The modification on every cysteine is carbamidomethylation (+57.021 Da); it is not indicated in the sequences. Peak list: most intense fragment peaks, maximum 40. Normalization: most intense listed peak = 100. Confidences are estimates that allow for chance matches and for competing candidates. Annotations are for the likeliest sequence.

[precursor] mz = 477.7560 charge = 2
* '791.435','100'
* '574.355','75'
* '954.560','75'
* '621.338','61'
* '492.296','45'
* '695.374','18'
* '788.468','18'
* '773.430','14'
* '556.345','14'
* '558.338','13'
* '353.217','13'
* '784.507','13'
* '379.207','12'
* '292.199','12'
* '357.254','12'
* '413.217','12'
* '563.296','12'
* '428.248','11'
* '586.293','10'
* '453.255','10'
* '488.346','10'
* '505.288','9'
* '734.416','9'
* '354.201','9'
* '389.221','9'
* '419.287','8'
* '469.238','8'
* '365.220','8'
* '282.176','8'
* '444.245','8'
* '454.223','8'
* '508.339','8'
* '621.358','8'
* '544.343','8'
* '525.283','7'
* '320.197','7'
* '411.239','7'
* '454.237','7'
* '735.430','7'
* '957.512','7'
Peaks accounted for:
| m/z | ion |
|---|---|
| 379.207 | y(3)+ |
| 469.238 | p-NH3++ |
| 492.296 | y(4)+ |
| 621.338 | y(5)+ |
| 734.416 | y(6)+ |
| 773.430 | y(7)-H2O+ |
| 791.435 | y(7)+ |
Call: YGIELGFR
Estimated confidence: 0.99
Calculated mass: 953.4971 Da; Precursor mass error: +0.4 ppm; Bond coverage: 5 of 7; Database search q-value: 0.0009; Organism: Flavobacterium johnsoniae; Residues the ladder does not order: G6-R8

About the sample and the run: Biological source: Flavobacterium johnsoniae. Sample details: medium: CYE medium. Digested with trypsin. For these measurements the instrument was timsTOF Pro.